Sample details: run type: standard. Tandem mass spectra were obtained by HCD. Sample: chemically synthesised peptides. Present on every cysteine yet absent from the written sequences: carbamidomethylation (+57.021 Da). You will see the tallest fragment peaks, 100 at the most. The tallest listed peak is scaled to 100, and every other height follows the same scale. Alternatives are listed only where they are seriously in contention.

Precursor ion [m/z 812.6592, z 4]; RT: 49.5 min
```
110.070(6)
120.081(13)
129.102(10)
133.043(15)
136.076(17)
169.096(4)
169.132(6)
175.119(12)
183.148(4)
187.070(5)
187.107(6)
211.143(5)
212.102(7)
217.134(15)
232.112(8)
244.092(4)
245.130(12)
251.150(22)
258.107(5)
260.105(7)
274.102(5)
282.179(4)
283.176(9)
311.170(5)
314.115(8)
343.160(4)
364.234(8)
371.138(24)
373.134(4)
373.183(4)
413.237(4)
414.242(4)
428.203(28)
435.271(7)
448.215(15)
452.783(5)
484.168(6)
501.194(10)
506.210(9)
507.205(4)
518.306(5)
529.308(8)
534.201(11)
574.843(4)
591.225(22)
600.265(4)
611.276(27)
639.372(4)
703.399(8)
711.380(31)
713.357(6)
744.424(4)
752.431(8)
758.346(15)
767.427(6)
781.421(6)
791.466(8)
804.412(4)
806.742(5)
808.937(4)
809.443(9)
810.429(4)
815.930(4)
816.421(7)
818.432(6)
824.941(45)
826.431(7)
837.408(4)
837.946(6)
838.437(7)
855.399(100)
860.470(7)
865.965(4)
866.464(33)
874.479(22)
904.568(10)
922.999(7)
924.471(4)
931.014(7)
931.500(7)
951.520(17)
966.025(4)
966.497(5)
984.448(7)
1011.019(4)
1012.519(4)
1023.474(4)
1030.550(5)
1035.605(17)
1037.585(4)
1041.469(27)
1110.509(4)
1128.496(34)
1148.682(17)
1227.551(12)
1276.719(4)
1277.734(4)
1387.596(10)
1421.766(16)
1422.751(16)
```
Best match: LHLAKDILMIQEQDVICVSGEPFYSGER
Reliability: firm, 98%
Could also be: none
Modified residues: only the fixed ones
Chemical formula: C143H227N37O45S2
Theoretical neutral mass: 3246.6053 Da
Error: +0.7 ppm
Matched intensity: 59%
Backbone bonds with an ion: 21 of 27
Stretches of unproven order: L1-H2, K5-I7, Q11-E12, S25-E27
Fragment ions: 175.119 [y1]; 448.215 [y4]; 611.276 [y5]; 758.346 [y6]; 855.399 [y7]; 428.203 [y7^2]; 984.448 [y8]; 1041.469 [y9]; 1128.496 [y10]; 1227.551 [y11]; 1387.596 [y12]; 251.150 [b2]; 364.234 [b3]; 435.271 [b4]; 791.466 [b7]; 904.568 [b8]; 452.783 [b8^2]; 1035.605 [b9]; 518.306 [b9^2]; 1148.682 [b10]; 574.843 [b10^2]; 703.399 [b12^2]; 767.427 [b13^2]; 824.941 [b14^2]; 874.479 [b15^2]; 931.014 [b16^2]; 1011.019 [b17^2]; 815.930 [b14-H2O^2]; 816.421 [b14-NH3^2]; 865.965 [b15-NH3^2]; 169.096 [internal VS-H2O]; 187.070 [internal GE]; 187.107 [internal VS]; 232.112 [internal CV-CO]; 244.092 [internal QD]; 245.130 [internal LM]; 258.107 [internal QE]; 260.105 [internal CV]; 274.102 [internal SGE]; 343.160 [internal QDV]; 373.134 [internal EQD]; 501.194 [internal QEQD]; 110.070 [imm(H)]; 120.081 [imm(F)]; 133.043 [imm(C(cam))]; 136.076 [imm(Y)]